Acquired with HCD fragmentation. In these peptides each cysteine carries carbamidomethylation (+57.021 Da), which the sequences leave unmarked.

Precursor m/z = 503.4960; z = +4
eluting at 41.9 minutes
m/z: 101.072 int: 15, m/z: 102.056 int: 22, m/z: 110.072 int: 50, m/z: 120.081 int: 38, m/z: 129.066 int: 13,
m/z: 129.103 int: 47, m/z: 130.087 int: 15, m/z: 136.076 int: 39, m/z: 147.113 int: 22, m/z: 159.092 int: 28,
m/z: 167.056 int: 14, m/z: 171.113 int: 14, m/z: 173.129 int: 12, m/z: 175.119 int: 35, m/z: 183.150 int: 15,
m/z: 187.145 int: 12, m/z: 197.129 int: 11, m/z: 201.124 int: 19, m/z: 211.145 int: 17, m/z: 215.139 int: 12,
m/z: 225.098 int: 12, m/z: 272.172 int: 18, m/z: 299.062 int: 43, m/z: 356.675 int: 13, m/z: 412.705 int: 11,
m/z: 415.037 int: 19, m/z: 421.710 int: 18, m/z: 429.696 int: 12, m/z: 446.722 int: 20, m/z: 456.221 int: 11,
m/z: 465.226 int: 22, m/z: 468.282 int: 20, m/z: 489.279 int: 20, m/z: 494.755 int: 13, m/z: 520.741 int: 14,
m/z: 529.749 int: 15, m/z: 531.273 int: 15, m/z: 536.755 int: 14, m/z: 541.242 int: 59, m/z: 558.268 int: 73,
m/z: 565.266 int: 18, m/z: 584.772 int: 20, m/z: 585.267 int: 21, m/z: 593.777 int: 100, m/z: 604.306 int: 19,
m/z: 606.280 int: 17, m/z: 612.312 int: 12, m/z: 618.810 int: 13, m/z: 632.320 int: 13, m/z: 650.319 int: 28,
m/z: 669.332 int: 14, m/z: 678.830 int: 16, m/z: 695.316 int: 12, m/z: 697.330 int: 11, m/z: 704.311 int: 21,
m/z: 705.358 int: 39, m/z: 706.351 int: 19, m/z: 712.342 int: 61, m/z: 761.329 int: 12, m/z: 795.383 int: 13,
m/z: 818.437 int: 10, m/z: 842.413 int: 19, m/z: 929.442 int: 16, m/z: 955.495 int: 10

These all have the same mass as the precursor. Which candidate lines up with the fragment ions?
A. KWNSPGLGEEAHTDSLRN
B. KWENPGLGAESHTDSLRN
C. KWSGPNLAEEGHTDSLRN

B. The matched b and y ions number 5 for A, 15 for B and 5 for C.

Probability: 99%
Peaks accounted for: 593.777 y11++, 558.268 b4+, 712.342 b6+, 541.242 b4-NH3+, 110.072 Imm-H, 705.358 y6+, 650.319 y12++, 159.092 Imm-W, 102.056 Imm-E, 465.226 y8++, 585.267 y11-NH3++, 489.279 y4+, 584.772 y11-H2O++, 201.124 int. SL, 604.306 y5+, 842.413 y7+, 565.266 y10++, 421.710 y7++, 678.830 y13++, 929.442 y8+, 101.072 int. GA-CO, 529.749 y9++, 171.113 int. GL, 520.741 y9-H2O++, 129.066 int. GA, 356.675 b6++, 225.098 int. SH, 695.316 b6-NH3+, 173.129 int. SL-CO, 456.221 y8-H2O++, 412.705 y7-H2O++